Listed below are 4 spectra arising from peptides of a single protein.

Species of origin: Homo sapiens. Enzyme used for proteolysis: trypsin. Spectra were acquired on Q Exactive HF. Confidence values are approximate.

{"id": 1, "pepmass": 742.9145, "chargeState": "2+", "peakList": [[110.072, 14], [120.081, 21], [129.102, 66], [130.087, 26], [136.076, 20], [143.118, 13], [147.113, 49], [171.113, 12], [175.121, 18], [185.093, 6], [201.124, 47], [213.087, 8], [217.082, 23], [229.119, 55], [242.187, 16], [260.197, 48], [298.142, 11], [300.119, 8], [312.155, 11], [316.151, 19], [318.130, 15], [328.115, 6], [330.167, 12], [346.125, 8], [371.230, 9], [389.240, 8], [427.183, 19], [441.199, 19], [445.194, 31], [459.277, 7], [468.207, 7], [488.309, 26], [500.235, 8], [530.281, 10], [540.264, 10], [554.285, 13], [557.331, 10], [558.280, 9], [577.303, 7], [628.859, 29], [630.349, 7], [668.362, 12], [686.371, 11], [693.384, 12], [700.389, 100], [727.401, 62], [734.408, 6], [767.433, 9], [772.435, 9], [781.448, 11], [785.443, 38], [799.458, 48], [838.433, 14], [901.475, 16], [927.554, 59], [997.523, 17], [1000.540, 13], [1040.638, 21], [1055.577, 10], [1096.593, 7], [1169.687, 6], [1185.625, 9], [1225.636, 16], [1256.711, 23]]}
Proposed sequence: VESEIKVPDVELK
Confidence: 0.99
Other possibilities: none
Explained peaks:
147.113	y(1)
260.197	y(2)
389.240	y(3)
488.309	y(4)
700.389	y(6)
799.458	y(7)
927.554	y(8)
1040.638	y(9)
1169.687	y(10)
1256.711	y(11)
628.859	y(11)++
693.384	y(12)++
229.119	b(2)
316.151	b(3)
445.194	b(4)
558.280	b(5)
686.371	b(6)
785.443	b(7)
997.523	b(9)
1096.593	b(10)
1225.636	b(11)
129.102	y(1)-H2O
130.087	y(1)-NH3
242.187	y(2)-H2O
371.230	y(3)-H2O
781.448	y(7)-H2O
298.142	b(3)-H2O
427.183	b(4)-H2O
540.264	b(5)-H2O
668.362	b(6)-H2O
767.433	b(7)-H2O
201.124	a(2)
530.281	a(5)
734.408	prec-NH3++
185.093	int. PD-CO
213.087	int. PD
217.082	int. ES
312.155	int. VPD
328.115	int. ESE-H2O
330.167	int. SEI
346.125	int. ESE
441.199	int. PDVE
554.285	int. PDVEL

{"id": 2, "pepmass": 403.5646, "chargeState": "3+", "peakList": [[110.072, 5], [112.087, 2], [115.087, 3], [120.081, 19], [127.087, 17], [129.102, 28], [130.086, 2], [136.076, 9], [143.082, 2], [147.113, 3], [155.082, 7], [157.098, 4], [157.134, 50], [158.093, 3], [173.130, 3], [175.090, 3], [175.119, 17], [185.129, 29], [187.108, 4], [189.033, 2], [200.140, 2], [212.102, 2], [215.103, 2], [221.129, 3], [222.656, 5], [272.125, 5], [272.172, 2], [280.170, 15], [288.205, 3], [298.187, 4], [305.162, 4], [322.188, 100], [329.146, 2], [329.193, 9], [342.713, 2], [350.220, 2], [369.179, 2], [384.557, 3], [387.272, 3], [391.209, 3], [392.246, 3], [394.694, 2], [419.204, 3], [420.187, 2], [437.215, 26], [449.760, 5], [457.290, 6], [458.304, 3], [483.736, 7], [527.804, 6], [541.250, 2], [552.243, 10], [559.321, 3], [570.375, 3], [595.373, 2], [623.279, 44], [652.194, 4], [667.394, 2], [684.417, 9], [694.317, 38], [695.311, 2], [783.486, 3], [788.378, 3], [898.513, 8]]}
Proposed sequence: GPGVDVNLKGPR
Confidence: 0.99
Other possibilities: none
Explained peaks:
175.119	y(1)
272.172	y(2)
329.193	y(3)
457.290	y(4)
570.375	y(5)
684.417	y(6)
342.713	y(6)++
783.486	y(7)
392.246	y(7)++
898.513	y(8)
449.760	y(8)++
527.804	y(10)++
384.557	y(11)+++
155.082	b(2)
212.102	b(3)
158.093	y(1)-NH3
667.394	y(6)-NH3
127.087	a(2)
112.087	imm. R-NH3

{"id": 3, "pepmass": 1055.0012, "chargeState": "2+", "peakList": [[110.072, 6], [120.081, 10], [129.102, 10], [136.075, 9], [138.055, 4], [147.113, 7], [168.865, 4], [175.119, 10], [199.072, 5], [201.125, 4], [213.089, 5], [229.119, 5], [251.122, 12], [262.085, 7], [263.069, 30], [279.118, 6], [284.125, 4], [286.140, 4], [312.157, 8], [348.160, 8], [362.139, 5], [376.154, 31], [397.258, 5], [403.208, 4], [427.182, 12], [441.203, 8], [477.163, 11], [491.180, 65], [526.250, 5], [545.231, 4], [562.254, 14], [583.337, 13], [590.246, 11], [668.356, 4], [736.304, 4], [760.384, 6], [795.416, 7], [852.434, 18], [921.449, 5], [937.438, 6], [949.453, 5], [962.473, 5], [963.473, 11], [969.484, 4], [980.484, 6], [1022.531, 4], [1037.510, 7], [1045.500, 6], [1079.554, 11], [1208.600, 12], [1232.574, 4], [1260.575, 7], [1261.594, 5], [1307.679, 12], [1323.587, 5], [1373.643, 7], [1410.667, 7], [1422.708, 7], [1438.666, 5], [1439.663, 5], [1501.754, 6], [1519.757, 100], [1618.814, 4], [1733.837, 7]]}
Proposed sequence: M[Oxidation]DIDVPDVEVQGPDWHLK
Confidence: 0.99
Other possibilities: none
Explained peaks:
147.113	y(1)
397.258	y(3)
583.337	y(4)
795.416	y(6)
852.434	y(7)
980.484	y(8)
1079.554	y(9)
1208.600	y(10)
1307.679	y(11)
1422.708	y(12)
1519.757	y(13)
760.384	y(13)++
1618.814	y(14)
1733.837	y(15)
263.069	b(2)
376.154	b(3)
491.180	b(4)
590.246	b(5)
129.102	y(1)-H2O
962.473	y(8)-H2O
963.473	y(8)-NH3
1501.754	y(13)-H2O
199.072	b(2)-CH4SO
312.157	b(3)-CH4SO
427.182	b(4)-CH4SO
526.250	b(5)-CH4SO
348.160	a(3)
562.254	a(5)
201.125	int. DI-CO
213.089	int. PD
229.119	int. DI
110.072	imm. H

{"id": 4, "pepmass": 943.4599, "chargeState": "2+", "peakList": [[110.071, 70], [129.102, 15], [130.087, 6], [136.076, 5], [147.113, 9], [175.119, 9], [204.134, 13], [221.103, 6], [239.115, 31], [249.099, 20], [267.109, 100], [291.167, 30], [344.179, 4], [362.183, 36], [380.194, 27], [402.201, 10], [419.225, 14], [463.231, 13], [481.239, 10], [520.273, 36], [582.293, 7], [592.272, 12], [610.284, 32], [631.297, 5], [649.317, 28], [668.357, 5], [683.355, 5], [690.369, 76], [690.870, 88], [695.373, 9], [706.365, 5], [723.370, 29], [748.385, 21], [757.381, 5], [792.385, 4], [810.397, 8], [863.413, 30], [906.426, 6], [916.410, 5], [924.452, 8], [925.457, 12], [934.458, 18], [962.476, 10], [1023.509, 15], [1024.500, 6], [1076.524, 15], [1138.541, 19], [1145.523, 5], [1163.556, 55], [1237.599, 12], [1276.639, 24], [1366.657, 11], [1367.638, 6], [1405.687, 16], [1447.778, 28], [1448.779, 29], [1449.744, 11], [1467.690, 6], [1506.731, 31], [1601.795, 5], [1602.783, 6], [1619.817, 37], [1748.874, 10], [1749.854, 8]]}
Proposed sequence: HELTEISNVDVETQSGK
Confidence: 0.99
Other possibilities: none
Explained peaks:
147.113	y(1)
204.134	y(2)
291.167	y(3)
419.225	y(4)
520.273	y(5)
649.317	y(6)
748.385	y(7)
863.413	y(8)
962.476	y(9)
1076.524	y(10)
1163.556	y(11)
1276.639	y(12)
1405.687	y(13)
1506.731	y(14)
1619.817	y(15)
267.109	b(2)
380.194	b(3)
481.239	b(4)
610.284	b(5)
723.370	b(6)
810.397	b(7)
924.452	b(8)
1023.509	b(9)
1138.541	b(10)
1237.599	b(11)
1366.657	b(12)
1467.690	b(13)
129.102	y(1)-H2O
130.087	y(1)-NH3
402.201	y(4)-NH3
1601.795	y(15)-H2O
1602.783	y(15)-NH3
249.099	b(2)-H2O
362.183	b(3)-H2O
463.231	b(4)-H2O
592.272	b(5)-H2O
792.385	b(7)-H2O
906.426	b(8)-H2O
239.115	a(2)
582.293	a(5)
695.373	a(6)
934.458	prec-H2O++
110.071	imm. H

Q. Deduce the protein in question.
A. Neuroblast differentiation-associated protein AHNAK (AHNAK, Q09666).